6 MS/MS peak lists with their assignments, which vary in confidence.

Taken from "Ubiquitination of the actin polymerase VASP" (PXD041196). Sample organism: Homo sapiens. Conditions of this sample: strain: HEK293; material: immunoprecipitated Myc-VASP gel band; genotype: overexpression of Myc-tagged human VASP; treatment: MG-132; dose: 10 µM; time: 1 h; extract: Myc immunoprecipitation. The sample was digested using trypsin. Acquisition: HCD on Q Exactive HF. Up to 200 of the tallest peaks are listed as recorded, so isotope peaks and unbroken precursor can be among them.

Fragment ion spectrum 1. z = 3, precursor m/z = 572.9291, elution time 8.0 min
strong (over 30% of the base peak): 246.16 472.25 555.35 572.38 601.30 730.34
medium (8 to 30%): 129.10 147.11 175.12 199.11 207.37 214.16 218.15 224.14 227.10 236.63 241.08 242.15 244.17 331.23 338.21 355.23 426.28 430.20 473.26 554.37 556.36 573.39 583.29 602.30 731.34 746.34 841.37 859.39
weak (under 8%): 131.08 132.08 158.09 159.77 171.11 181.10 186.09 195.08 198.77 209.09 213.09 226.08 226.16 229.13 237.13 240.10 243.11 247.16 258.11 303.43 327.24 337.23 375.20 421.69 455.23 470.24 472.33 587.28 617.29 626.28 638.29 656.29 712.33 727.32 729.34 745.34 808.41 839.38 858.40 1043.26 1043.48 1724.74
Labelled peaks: nothing assigned
Ranked matches: none found

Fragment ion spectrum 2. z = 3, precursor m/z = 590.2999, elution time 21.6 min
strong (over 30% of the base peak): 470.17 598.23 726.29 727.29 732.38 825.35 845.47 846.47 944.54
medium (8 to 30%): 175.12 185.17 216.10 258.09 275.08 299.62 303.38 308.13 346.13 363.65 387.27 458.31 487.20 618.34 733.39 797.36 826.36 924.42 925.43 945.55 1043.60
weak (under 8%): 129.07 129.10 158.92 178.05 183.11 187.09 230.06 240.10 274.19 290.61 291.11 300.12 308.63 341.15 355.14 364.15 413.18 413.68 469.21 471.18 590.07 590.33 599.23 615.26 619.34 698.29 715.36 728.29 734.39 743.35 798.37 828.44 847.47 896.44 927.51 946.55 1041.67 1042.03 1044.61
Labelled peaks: 175.12 = y1+; 274.19 = y2+; 387.27 = y3+; 458.31 = y4+; 618.34 = y5+; 732.38 = y6+; 845.47 = y7+; 944.54 = y8+; 1043.60 = y9+; 470.17 = b4+; 598.23 = b5+; 726.29 = b6+; 825.35 = b7+; 924.42 = b8+; 715.36 = y6-NH3+; 828.44 = y7-NH3+; 927.51 = y8-NH3+; 258.09 = b2-H2O+; 698.29 = a6+; 797.36 = a7+; 275.08 = internal-NC[+57.0215]; 599.23 = b5+ isotope; 619.34 = y5+ isotope; 727.29 = b6+ isotope; 728.29 = b6+ 2nd isotope; 733.39 = y6+ isotope; 734.39 = y6+ 2nd isotope; 798.37 = a7+ isotope; 826.36 = b7+ isotope; 846.47 = y7+ isotope; 847.47 = y7+ 2nd isotope; 925.43 = b8+ isotope; 945.55 = y8+ isotope; 946.55 = y8+ 2nd isotope; 1044.61 = y9+ isotope
Ranked matches:
1) M[+15.9949]QPD[-18.0106]QQVVINC[+57.0215]AIVR [55%]
2) another sequence or form [45%]

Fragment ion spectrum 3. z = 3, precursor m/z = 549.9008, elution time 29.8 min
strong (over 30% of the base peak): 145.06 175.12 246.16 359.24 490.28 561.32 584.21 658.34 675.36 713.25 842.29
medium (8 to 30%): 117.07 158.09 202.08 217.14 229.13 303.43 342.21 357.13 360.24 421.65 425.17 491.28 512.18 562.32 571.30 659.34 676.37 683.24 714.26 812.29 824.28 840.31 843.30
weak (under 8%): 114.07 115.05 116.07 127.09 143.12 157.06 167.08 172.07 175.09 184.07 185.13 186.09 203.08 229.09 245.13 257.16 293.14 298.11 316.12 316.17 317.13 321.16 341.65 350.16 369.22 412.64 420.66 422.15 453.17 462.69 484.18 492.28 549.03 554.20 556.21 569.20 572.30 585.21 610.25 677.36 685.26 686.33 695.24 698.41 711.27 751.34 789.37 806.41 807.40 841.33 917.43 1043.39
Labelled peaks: 175.12 = y1+; 246.16 = y2+; 359.24 = y3+; 490.28 = y4+; 561.32 = y5+; 675.36 = y6+; 806.41 = y7+; 610.25 = y10++; 145.06 = b2+; 202.08 = b3+; 316.12 = b5+; 713.25 = b8+; 842.29 = b9+; 158.09 = y1-NH3+; 229.13 = y2-NH3+; 342.21 = y3-NH3+; 658.34 = y6-NH3+; 789.37 = y7-NH3+; 917.43 = y8-H2O+; 184.07 = b3-H2O+; 298.11 = b5-H2O+; 695.24 = b8-H2O+; 824.28 = b9-H2O+; 117.07 = a2+; 685.26 = a8+; 115.05 = internal-GG; 172.07 = internal-GGG; 175.09 = internal-AM-CO; 185.13 = internal-LA; 186.09 = internal-NA; 203.08 = internal-AM; 217.14 = internal-LM-CO; 229.09 = internal-GGGG; 245.13 = internal-LM; 316.17 = internal-AML; 317.13 = internal-MNA; 360.24 = y3+ isotope; 491.28 = y4+ isotope; 562.32 = y5+ isotope; 659.34 = y6-NH3+ isotope; 676.37 = y6+ isotope; 714.26 = b8+ isotope; 843.30 = b9+ isotope
Ranked matches:
1) SGGGGLMEEMNAMLAR and an aluminium ion in place of three protons (+23.958 Da), position not fixed by the fragments [90%]

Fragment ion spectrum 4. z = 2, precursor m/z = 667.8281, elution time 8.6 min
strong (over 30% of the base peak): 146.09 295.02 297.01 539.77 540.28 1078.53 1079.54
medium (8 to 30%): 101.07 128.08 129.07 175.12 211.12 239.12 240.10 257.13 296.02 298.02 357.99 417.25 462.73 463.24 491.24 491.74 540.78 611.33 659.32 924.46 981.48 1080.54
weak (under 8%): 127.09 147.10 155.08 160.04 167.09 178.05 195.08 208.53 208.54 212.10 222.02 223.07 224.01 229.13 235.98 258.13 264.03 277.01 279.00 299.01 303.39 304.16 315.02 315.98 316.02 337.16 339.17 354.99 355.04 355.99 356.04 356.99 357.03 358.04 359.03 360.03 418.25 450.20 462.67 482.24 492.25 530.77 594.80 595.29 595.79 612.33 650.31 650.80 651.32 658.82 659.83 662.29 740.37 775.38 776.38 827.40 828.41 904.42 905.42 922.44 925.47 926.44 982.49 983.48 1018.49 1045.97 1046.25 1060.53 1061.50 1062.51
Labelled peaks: 175.12 = y1+; 304.16 = y2+; 417.25 = y3+; 611.33 = y4+; 740.37 = y5+; 827.40 = y6+; 924.46 = y7+; 462.73 = y7++; 981.48 = y8+; 491.24 = y8++; 1078.53 = y9+; 539.77 = y9++; 257.13 = b2+; 595.29 = b6+; 482.24 = y8-H2O++; 1060.53 = y9-H2O+; 1061.50 = y9-NH3+; 530.77 = y9-H2O++; 594.80 = y10-H2O++; 239.12 = b2-H2O+; 240.10 = b2-NH3+; 337.16 = b3-NH3+; 101.07 = a1+; 229.13 = a2+; 658.82 = prec-H2O++; 127.09 = internal-PG-CO; 155.08 = internal-PG; 339.17 = internal-PGPS; 662.29 = internal-PGPSEH[+57.0215]; 258.13 = b2+ isotope; 418.25 = y3+ isotope; 463.24 = y7++ isotope; 491.74 = y8++ isotope; 492.25 = y8++ 2nd isotope; 540.28 = y9++ isotope; 540.78 = y9++ 2nd isotope; 612.33 = y4+ isotope; 659.32 = prec-H2O++ isotope; 659.83 = prec-H2O++ 2nd isotope; 828.41 = y6+ isotope; 925.47 = y7+ isotope; 982.49 = y8+ isotope; 1062.51 = y9-NH3+ isotope; 1079.54 = y9+ isotope; 1080.54 = y9+ 2nd isotope
Ranked matches:
1) QQPGPSEH[+57.0215]IER [75%]
2) another sequence or form [25%]

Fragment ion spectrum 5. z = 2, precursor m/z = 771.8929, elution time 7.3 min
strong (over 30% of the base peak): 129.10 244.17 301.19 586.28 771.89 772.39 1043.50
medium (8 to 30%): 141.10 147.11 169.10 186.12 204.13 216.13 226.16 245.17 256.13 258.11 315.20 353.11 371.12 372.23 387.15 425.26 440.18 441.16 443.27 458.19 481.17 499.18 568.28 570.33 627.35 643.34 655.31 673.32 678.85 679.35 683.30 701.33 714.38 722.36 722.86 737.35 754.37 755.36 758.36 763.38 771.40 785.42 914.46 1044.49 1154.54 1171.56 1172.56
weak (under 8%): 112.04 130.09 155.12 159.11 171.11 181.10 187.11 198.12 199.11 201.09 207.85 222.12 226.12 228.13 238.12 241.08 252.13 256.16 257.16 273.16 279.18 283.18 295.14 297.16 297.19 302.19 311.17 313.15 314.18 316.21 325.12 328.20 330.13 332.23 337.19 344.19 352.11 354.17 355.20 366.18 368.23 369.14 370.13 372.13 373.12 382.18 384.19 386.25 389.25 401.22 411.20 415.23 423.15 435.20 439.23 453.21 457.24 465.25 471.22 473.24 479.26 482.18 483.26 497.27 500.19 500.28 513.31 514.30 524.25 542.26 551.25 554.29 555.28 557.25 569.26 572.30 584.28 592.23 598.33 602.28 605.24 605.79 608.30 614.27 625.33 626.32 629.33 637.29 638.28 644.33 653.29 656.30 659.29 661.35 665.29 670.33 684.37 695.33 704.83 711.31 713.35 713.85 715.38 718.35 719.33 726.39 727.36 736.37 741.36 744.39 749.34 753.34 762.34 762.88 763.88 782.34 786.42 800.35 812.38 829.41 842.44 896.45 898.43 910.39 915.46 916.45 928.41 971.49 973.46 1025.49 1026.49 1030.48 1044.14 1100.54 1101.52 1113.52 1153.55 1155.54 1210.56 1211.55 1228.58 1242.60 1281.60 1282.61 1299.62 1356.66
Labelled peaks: nothing assigned
Ranked matches: unidentified

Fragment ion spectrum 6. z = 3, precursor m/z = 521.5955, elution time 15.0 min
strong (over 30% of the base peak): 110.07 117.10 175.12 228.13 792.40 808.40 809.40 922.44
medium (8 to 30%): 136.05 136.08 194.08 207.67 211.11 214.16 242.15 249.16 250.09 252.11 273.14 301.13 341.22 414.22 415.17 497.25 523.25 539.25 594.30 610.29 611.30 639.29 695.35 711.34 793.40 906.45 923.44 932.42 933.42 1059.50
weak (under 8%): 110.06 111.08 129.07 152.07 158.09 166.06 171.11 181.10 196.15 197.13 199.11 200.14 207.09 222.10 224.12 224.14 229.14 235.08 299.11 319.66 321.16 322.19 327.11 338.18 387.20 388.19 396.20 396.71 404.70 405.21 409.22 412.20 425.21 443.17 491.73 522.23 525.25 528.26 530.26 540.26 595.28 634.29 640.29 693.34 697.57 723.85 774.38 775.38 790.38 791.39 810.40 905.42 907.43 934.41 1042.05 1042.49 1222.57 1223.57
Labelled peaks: nothing assigned
Ranked matches: unknown